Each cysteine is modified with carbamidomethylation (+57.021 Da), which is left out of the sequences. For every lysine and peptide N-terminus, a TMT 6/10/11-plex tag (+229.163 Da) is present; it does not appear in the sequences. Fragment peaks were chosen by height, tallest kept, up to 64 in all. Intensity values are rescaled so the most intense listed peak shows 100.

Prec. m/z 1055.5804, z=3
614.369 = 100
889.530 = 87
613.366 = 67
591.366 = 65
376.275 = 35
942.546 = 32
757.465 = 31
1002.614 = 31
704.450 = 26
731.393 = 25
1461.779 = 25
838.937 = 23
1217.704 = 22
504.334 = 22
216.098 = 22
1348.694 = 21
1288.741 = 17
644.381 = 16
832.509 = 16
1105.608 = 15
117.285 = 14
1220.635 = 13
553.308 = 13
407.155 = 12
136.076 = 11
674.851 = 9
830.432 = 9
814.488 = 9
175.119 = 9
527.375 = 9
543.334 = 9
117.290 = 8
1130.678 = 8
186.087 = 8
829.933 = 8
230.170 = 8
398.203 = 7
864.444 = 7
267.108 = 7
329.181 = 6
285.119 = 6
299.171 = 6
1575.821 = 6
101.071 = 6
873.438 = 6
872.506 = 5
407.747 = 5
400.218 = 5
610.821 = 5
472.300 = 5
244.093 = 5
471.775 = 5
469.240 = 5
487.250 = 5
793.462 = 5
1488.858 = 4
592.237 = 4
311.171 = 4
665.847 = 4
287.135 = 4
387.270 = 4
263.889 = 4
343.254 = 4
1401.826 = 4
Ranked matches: {"LEATLGQYDQINTSLASQIGQLSQK": "99%"}
Modified residues: only the fixed ones | Formula: C132[13C]8H232N34[15N]2O46 | Monoisotopic mass: 3163.7131 Da | Intensity explained: 63% | Backbone bonds with an ion: 24 of 24 | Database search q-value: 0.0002 | Precursor neutral mass: 3163.719 Da | Order taken from the database: none
Peaks accounted for:
614.369 = 100 = ?
889.530 = 87 = y6
613.366 = 67 = ?
591.366 = 65 = y3
376.275 = 35 = y1
942.546 = 32 = b7
757.465 = 31 = b5
1002.614 = 31 = y7
704.450 = 26 = y4
731.393 = 25 = ?
1461.779 = 25 = b11
838.937 = 23 = ?
1217.704 = 22 = y9
504.334 = 22 = y2
216.098 = 22 = int NT
1348.694 = 21 = b10
1288.741 = 17 = y10
644.381 = 16 = b4
832.509 = 16 = y5
1105.608 = 15 = b8
117.285 = 14 = ?
1220.635 = 13 = b9
553.308 = 13 = ?
407.155 = 12 = int QYD
136.076 = 11 = immonium Y
674.851 = 9 = ?
830.432 = 9 = ?
814.488 = 9 = b6
175.119 = 9 = ?
527.375 = 9 = ?
543.334 = 9 = b3
117.290 = 8 = ?
1130.678 = 8 = y8
186.087 = 8 = int GQ
829.933 = 8 = ?
230.170 = 8 = whole tag
398.203 = 7 = ?
864.444 = 7 = ?
267.108 = 7 = ?
329.181 = 6 = int INT
285.119 = 6 = ?
299.171 = 6 = int LGQ
1575.821 = 6 = b12
101.071 = 6 = immonium Q
873.438 = 6 = ?
872.506 = 5 = y6-NH3
407.747 = 5 = ?
400.218 = 5 = int TLGQ
610.821 = 5 = ?
472.300 = 5 = b2
244.093 = 5 = int DQ
471.775 = 5 = ?
469.240 = 5 = ?
487.250 = 5 = ?
793.462 = 5 = ?
1488.858 = 4 = y12
592.237 = 4 = ?
311.171 = 4 = int INT-H2O
665.847 = 4 = ?
287.135 = 4 = int ASQ
387.270 = 4 = ?
263.889 = 4 = ?
343.254 = 4 = b1
1401.826 = 4 = y11

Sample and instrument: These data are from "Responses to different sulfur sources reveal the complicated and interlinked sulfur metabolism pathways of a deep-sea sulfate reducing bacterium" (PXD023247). The sample was sourced from Oceanidesulfovibrio marinus. Sample details: run type: fraction series; strain: CS1; material: cells. Digestion of the proteins employed trypsin. Recorded with HCD fragmentation (instrument: Q Exactive Plus).